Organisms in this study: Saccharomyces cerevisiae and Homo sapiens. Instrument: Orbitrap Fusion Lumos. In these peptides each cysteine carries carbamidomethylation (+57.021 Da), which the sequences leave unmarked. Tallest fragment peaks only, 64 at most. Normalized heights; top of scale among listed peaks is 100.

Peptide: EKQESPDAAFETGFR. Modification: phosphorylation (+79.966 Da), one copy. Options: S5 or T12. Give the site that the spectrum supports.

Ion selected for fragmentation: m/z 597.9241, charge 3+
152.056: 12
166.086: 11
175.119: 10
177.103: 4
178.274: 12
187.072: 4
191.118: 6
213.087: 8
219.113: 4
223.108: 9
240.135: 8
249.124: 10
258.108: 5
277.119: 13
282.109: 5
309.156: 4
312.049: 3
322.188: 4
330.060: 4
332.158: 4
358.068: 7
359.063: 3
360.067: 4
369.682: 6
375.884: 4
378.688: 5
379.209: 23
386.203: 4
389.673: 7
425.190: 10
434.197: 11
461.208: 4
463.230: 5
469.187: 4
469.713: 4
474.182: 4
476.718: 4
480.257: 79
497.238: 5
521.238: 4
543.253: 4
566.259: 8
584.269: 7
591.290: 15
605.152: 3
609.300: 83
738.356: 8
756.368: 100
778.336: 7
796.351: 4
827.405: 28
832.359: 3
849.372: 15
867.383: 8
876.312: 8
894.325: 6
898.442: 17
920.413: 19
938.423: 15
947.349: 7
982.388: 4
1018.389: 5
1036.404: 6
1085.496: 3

Answer: S5 (EKQES(+79.97)PDAAFETGFR). The observation of y4 at 480.257, y5 at 609.300 and y6 at 756.368 is consistent with S5 and inconsistent with T12.

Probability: 0.99
Annotation: {"y1": 175.119, "int DA": 187.072, "int AF-CO": 191.118, "int PD": 213.087, "int AF": 219.113, "b2-H2O": 240.135, "b4-H2O^2": 249.124, "int QE": 258.108, "int FE": 277.119, "y2": 322.188, "y6-H2O^2": 369.682, "y6^2": 378.688, "y3": 379.209, "b3": 386.203, "b8-H3PO4^2": 434.197, "y4-NH3": 463.230, "b9-H3PO4^2": 469.713, "b8-H2O^2": 474.182, "y4": 480.257, "b4-H2O": 497.238, "b10-H3PO4^2": 543.253, "b5-H3PO4": 584.269, "y5-H2O": 591.290, "y5": 609.300, "y6-H2O": 738.356, "y6": 756.368, "b7-H3PO4": 796.351, "y7": 827.405, "b8-H3PO4": 867.383, "b7-H2O": 876.312, "b7": 894.325, "y8": 898.442, "b9-H3PO4": 938.423, "b8-H2O": 947.349, "b9-H2O": 1018.389, "b9": 1036.404, "b10-H3PO4": 1085.496}